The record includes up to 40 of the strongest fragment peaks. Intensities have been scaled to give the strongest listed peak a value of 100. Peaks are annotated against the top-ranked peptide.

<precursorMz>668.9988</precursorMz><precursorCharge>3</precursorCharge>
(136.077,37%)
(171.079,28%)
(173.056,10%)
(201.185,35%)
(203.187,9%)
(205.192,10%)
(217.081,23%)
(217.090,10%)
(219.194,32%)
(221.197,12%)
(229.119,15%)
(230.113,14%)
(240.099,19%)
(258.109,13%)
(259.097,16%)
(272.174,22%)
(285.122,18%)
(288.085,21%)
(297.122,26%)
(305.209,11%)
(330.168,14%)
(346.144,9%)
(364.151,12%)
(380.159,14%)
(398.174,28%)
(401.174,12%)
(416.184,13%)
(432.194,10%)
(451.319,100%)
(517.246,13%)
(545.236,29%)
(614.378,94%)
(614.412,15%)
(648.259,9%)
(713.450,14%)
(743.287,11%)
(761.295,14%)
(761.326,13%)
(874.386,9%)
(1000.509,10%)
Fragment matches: 136.08 immonium Y | 171.08 b2 | 173.06 internal-DG | 217.08 internal-SE | 229.12 internal-ID | 230.11 a3 | 240.10 b3-H2O | 258.11 b3 | 288.09 internal-DGD | 297.12 b4-H2O | 330.17 internal-SEI | 364.15 internal-FSE | 398.17 b5-H2O | 416.18 b5 | 451.32 y1 | 545.24 b6-H2O | 614.38 y2 | 713.45 y3 | 761.30 b8-H2O | 874.39 b9-H2O | 1000.51 y6
Candidate peptides:
* (ac)-AGSGTFSEIIDGDVYK(itraq8) [probable, 90%]
Modifications: acetylation on the N-terminus and an iTRAQ 8-plex tag on K16; Precursor mass error: -12.4 ppm; Bond coverage: 7 of 15; Neutral mass: 2003.975 Da

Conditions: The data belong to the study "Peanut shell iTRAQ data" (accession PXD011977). Biological source: Arachis hypogaea. Experimental condition: run type: fraction series; material: shell; extract: high-pH reversed-phase peptide fraction; itraq channels: mixed treatment conditions. Digestion: trypsin. What were the spectra measured on? TripleTOF 5600.